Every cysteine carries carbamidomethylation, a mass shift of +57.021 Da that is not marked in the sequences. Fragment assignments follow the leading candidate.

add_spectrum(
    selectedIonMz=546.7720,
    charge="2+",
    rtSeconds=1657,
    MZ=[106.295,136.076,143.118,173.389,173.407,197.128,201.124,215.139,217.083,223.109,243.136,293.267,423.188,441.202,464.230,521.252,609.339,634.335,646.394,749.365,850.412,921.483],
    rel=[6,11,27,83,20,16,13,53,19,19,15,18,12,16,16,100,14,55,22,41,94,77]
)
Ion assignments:
* 521.252 = y5
* 850.412 = y8
* 634.335 = y6
* 215.139 = a2
* 749.365 = y7
* 217.083 = internal-TD
* 464.230 = y4
* 441.202 = b4-H2O
* 243.136 = b2
Likeliest peptide: ELTDLGGTMR, probability 99%
Molecular formula: C44H77N13O17S; Precursor error: +1.2 ppm; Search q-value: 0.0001; Species: Ferrimicrobium acidiphilum; Measured neutral mass: 1091.529 Da

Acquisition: In terms of species, the sample is from Ferrimicrobium acidiphilum DSM 19497. Recorded for this sample: run type: fraction series; strain: DSM 19497; material: cells; fraction: basic reverse phase fraction 06. Digestion enzyme: trypsin. Mass spectrometer: Orbitrap Fusion. Fragmentation method: HCD.